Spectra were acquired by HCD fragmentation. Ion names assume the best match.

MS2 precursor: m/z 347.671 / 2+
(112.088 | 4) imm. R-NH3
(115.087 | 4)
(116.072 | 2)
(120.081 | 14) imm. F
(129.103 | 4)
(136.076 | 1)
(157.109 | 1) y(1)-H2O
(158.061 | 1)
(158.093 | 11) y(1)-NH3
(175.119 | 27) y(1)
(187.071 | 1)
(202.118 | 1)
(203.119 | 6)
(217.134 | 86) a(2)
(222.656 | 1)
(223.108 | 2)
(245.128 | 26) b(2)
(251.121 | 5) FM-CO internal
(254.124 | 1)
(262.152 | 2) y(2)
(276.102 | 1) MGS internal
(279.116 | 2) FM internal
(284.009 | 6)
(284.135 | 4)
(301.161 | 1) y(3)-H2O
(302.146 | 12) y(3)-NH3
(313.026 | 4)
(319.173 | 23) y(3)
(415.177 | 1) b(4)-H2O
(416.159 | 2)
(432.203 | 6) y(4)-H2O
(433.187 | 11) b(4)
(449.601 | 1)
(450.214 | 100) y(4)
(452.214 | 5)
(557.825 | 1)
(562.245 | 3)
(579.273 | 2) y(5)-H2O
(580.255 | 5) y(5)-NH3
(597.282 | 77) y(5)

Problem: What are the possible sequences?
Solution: PFMGSR 99%